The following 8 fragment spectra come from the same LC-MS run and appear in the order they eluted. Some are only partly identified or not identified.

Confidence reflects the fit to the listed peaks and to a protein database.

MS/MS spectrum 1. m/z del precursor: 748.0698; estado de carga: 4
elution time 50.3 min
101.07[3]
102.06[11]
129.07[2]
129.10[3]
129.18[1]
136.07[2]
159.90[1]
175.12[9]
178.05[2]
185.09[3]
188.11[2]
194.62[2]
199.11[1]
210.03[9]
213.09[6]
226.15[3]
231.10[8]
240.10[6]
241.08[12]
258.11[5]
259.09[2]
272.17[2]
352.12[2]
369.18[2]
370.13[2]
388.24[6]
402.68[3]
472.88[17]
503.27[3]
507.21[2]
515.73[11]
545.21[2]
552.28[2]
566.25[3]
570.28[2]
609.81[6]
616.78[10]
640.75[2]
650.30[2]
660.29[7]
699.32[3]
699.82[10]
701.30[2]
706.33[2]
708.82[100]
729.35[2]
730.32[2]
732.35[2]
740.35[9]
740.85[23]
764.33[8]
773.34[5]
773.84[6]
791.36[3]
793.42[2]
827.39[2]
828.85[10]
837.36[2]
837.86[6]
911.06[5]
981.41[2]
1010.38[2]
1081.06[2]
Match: EEEDNPKGEGTEQ(+0.98)EPSTTPEADDDGRR (85%) / EEEDNPKGEGTEQEPSTTPEADDDGRR at M+1 (10%)
Precursor mass error: +5.4 ppm
Explained intensity: 69%
From protein: Cleavage and polyadenylation specificity factor subunit 1 (CPSF1, Q10570)
Order taken from the database: E3-E9, G10-E12, P19-E20, A21-D23, G25-R26
Labelled peaks, assuming the first: 708.82 = y13++; 472.88 = y13+++; 241.08 = b2-H2O; 515.73 = y9++; 102.06 = a1; 828.85 = y15-H2O++; 699.82 = y13-H2O++; 616.78 = y11++; 175.12 = y1; 231.10 = a2; 764.33 = y14-H2O++; 660.29 = y12++; 837.86 = y15++; 773.84 = y14++ 13C; 388.24 = y3; 773.34 = y14++; 911.06 = y25+++; 185.09 = int. PS; 503.27 = y4; 226.15 = int. PK; 402.68 = y7++; 507.21 = y9-NH3++; 259.09 = b2; 370.13 = b3-H2O; 570.28 = int. PKGEGT; 981.41 = y18++; 194.62 = y3++; 199.11 = int. TP

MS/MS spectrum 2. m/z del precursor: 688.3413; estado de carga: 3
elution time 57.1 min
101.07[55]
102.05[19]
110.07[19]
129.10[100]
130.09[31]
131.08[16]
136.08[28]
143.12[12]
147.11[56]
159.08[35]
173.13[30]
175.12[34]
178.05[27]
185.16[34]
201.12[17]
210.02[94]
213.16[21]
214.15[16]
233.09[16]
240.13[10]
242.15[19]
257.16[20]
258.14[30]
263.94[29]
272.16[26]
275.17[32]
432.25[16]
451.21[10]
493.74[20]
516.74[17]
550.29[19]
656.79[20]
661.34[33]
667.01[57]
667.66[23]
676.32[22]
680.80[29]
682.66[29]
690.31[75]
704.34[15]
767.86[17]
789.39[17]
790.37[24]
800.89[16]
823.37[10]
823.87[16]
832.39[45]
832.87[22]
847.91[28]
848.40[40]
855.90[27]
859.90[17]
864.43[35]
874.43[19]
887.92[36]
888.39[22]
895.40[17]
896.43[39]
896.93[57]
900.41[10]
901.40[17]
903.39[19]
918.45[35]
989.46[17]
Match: TGIQEM(+15.99)REALQEKEEQK (99%)
Precursor mass error: +1.0 ppm
Explained intensity: 48%
From protein: Splicing factor 3B subunit 2 (SF3B2, Q13435)
Order taken from the database: T1-G2, Q4-E5, M6-R7, E8-A9, Q11-E12, K13-E15
Labelled peaks: 129.10 = y1-H2O; 896.93 = y14++ 13C; 667.01 = precursor-CH4SO+++; 147.11 = y1; 101.07 = imm Q; 832.39 = b7; 896.43 = y14++; 887.92 = y14-NH3++; 864.43 = y14-CH4SO++; 159.08 = b2; 918.45 = y7; 661.34 = y5; 275.17 = y2; 130.09 = y1-NH3; 258.14 = y2-NH3; 682.66 = precursor-NH3+++; 272.16 = b3; 257.16 = y2-H2O; 102.05 = imm E; 901.40 = y7-NH3; 516.74 = b9++; 767.86 = y12++; 823.87 = y13-NH3++; 131.08 = a2; 451.21 = y7-NH3++

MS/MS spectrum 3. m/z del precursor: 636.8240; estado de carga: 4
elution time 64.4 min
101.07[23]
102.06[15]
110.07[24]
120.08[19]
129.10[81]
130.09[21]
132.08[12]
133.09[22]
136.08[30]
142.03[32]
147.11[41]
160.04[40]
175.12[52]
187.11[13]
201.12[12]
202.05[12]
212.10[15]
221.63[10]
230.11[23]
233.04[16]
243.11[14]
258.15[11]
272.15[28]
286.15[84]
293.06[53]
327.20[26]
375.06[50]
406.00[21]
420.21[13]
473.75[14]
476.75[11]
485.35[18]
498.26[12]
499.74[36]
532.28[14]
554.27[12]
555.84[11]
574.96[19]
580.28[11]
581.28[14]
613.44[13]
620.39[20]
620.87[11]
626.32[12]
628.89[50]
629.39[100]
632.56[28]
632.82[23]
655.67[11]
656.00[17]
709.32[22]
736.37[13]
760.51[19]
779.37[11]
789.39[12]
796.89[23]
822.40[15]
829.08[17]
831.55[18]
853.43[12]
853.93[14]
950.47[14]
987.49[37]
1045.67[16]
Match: RREEPGNITQRQEQIENQYR (99%)
Precursor mass error: +3.1 ppm
Explained intensity: 36%
From protein: Spectrin alpha chain, erythrocytic 1 (SPTA1, P02549)
Order taken from the database: R1-E3, G6-N7, T9-E13, N17-Q18
Labelled peaks: 286.15 = b4++; 175.12 = y1; 987.49 = y16++; 136.08 = imm Y; 632.56 = precursor-NH3++++; 632.82 = precursor-NH3++++ 13C; 796.89 = y12++; 101.07 = imm Q; 709.32 = y5; 574.96 = b14+++; 656.00 = b16+++ 13C; 822.40 = y6; 102.06 = imm E; 532.28 = b13+++; 950.47 = y7; 853.93 = y13++ 13C; 736.37 = b18+++; 420.21 = b7++; 853.43 = y13++; 626.32 = y15+++; 554.27 = b4-NH3; 789.39 = b13-NH3++; 476.75 = b8++; 580.28 = y4; 655.67 = b16+++; 221.63 = b3++

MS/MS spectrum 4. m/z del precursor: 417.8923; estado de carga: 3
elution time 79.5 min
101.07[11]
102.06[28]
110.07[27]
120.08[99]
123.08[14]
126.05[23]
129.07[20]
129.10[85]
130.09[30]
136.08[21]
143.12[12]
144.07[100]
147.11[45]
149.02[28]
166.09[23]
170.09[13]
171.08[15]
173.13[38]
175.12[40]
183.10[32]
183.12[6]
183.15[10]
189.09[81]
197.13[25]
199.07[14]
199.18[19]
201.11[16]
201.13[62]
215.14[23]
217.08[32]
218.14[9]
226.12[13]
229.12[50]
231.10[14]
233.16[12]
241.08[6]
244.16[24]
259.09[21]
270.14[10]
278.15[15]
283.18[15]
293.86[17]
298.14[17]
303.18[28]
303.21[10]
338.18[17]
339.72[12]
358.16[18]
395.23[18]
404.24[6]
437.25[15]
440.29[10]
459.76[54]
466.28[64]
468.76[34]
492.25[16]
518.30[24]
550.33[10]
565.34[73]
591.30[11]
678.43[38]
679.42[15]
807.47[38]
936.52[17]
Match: DTVEEIVYRK (99%)
Precursor mass error: +3.5 ppm
Explained intensity: 44%
From protein: Chromodomain-helicase-DNA-binding protein 1-like (CHD1L, Q86WJ1)
Order taken from the database: D1-T2
Labelled peaks: 129.10 = y1-H2O; 189.09 = a2; 565.34 = y4; 466.28 = y3; 459.76 = y7-H2O++; 147.11 = y1; 678.43 = y5; 807.47 = y6; 468.76 = y7++; 217.08 = b2; 130.09 = y1-NH3; 102.06 = imm E; 518.30 = y8++; 136.08 = imm Y; 395.23 = y6-H2O++; 358.16 = int. VEE; 936.52 = y7; 298.14 = b3-H2O; 283.18 = y4++; 199.07 = b2-H2O; 339.72 = y5++; 303.21 = y2; 404.24 = y6++

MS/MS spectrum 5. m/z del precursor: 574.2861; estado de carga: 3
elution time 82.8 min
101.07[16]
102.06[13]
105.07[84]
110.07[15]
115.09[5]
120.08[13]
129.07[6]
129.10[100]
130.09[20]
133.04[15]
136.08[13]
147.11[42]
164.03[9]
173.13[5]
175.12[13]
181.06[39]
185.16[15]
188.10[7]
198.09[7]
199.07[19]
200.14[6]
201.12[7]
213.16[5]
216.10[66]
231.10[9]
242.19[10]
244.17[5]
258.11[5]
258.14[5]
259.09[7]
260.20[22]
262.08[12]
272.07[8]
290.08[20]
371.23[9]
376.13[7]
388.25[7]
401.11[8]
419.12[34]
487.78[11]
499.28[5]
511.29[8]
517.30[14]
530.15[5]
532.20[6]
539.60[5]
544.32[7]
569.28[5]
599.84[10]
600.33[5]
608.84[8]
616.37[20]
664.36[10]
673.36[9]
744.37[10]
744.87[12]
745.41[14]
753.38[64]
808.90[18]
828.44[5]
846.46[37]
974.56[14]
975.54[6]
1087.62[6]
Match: SQC(+57.02)EELKTEVEQLK (99%)
Precursor mass error: +0.9 ppm
Explained intensity: 73%
From protein: MORC family CW-type zinc finger protein 3 (MORC3, Q14149)
Order taken from the database: S1-Q2
Labelled peaks: 129.10 = y1-H2O; 216.10 = b2; 753.38 = y12++; 147.11 = y1; 846.46 = y7; 419.12 = int. C(+57.02)EE; 260.20 = y2; 290.08 = int. C(+57.02)E; 130.09 = y1-NH3; 616.37 = y5; 199.07 = b2-NH3; 808.90 = y13-NH3++; 101.07 = imm Q; 133.04 = imm C(cam); 745.41 = y6; 974.56 = y8; 517.30 = y4; 102.06 = imm E; 744.87 = y12-NH3++; 262.08 = int. C(+57.02)E-CO; 487.78 = y8++; 599.84 = y10-H2O++; 242.19 = y2-H2O; 664.36 = y11-H2O++; 744.37 = y12-H2O++; 231.10 = int. TE; 673.36 = y11++; 371.23 = y3-NH3; 272.07 = int. C(+57.02)E-H2O; 608.84 = y10++; 401.11 = int. C(+57.02)EE-H2O; 188.10 = a2; 388.25 = y3; 198.09 = b2-H2O; 544.32 = y9++; 376.13 = b3; 259.09 = int. EE; 1087.62 = y9; 532.20 = int. C(+57.02)EEL; 828.44 = y7-H2O; 499.28 = y4-H2O; 258.11 = int. EQ; 600.33 = y10-NH3++

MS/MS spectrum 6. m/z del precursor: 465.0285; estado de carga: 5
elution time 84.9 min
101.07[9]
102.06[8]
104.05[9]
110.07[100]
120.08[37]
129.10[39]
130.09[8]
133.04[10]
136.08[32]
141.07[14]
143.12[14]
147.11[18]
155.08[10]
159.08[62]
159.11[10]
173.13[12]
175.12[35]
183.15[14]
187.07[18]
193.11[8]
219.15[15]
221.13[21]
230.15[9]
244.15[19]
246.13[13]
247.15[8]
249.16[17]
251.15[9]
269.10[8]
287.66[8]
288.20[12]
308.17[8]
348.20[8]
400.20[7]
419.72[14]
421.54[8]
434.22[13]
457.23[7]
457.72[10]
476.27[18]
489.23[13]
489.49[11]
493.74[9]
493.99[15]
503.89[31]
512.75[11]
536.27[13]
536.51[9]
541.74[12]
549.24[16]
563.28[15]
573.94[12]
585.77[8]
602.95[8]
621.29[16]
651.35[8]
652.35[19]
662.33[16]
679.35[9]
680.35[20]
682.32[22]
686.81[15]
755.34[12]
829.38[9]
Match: TKN(+0.98)GLSPIHMAAQGDHLDC(+57.02)VR (98%)
Precursor mass error: +0.4 ppm
Explained intensity: 34%
From protein: Ankyrin-1 (ANK1, P16157)
Order taken from the database: T1-K2, N3-L5, P7-I8, A12-D15, C19-V20
Labelled peaks: 110.07 = imm H; 175.12 = y1; 503.89 = y13+++; 662.33 = y5; 549.24 = y4; 621.29 = y11++; 686.81 = y12++; 434.22 = y3; 573.94 = y15+++; 755.34 = y13++; 541.74 = y9-NH3++; 133.04 = imm C(cam); 101.07 = imm Q; 104.05 = imm M; 230.15 = b2; 585.77 = y10++; 348.20 = int. PIH; 602.95 = y16+++; 400.20 = y6++

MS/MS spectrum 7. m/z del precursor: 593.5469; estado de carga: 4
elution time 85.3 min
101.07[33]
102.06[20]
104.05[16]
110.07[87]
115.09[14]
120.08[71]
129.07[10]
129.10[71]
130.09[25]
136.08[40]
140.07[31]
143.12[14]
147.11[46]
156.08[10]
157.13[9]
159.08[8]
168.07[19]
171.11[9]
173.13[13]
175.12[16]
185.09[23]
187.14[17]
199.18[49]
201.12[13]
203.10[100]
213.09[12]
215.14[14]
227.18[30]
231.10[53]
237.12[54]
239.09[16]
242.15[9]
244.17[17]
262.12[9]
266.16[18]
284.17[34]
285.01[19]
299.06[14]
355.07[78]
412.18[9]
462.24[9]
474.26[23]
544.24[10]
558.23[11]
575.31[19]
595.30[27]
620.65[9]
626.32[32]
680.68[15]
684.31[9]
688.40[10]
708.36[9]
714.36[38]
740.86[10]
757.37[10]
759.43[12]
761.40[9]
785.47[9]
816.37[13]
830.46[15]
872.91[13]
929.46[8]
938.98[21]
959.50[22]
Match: TETYPDRGQC(+57.02)HLQFQLIHK (90%)
Precursor mass error: +1.9 ppm
Explained intensity: 49%
From protein: Protein unc-13 homolog D (UNC13D, Q70J99)
Order taken from the database: P5-Q13, F14-I17
Labelled peaks: 203.10 = a2; 110.07 = imm H; 120.08 = imm F; 129.10 = y1-H2O; 231.10 = b2; 147.11 = y1; 136.08 = imm Y; 714.36 = y17+++; 284.17 = y2; 101.07 = imm Q; 626.32 = y15+++; 130.09 = y1-NH3; 938.98 = y15++; 102.06 = imm E; 266.16 = y2-H2O; 680.68 = y16+++; 213.09 = b2-H2O; 757.37 = y18+++; 785.47 = y6

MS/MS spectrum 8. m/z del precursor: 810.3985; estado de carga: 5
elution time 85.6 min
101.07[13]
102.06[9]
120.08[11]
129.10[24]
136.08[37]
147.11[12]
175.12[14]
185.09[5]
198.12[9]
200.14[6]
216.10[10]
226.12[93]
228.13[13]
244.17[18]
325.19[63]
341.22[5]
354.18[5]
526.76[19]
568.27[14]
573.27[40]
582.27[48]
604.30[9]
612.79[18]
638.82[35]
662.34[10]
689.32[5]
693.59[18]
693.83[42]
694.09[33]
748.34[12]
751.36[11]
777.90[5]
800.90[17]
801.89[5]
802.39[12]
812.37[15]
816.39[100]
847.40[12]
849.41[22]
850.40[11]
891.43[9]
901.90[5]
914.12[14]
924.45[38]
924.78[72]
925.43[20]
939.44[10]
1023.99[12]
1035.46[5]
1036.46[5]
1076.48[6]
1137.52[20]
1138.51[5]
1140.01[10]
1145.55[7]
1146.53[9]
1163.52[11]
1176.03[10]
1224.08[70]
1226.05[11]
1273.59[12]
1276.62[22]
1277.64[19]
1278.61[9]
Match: SDVTHHAVTSQLPQVPAGAGSRPIGEQEEEEYETKGGR at M+1 (60%)
Labelled peaks: 816.39 = y23+++; 226.12 = int. PQ; 924.78 = y26+++ 13C; 1224.08 = y23++; 325.19 = int. PQV; 582.27 = b11++; 573.27 = b11-H2O++; 924.45 = y26+++; 136.08 = imm Y; 638.82 = b12++; 1276.62 = b12; 849.41 = y24+++; 800.90 = b15++; 175.12 = y1; 101.07 = imm Q; 228.13 = int. QV; 847.40 = b8; 1273.59 = y24++; 748.34 = b7; 751.36 = b14++; 1140.01 = y21++; 939.44 = y8; 216.10 = int. SQ; 1146.53 = b11-NH3; 198.12 = int. PQ-CO; 102.06 = imm E; 1145.55 = b11-H2O; 200.14 = int. QV-CO; 354.18 = int. PAGAG

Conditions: Taxonomy: Homo sapiens. Experimental condition: strain: primary erythroid progenitor (CFU-E) cells; material: whole cell lysate; clinical group: healthy donor; treatment: unstimulated, growth factor deprived; method: label-free LC-MS/MS, Q Exactive. Digested with trypsin. Peptide fragmentation: HCD.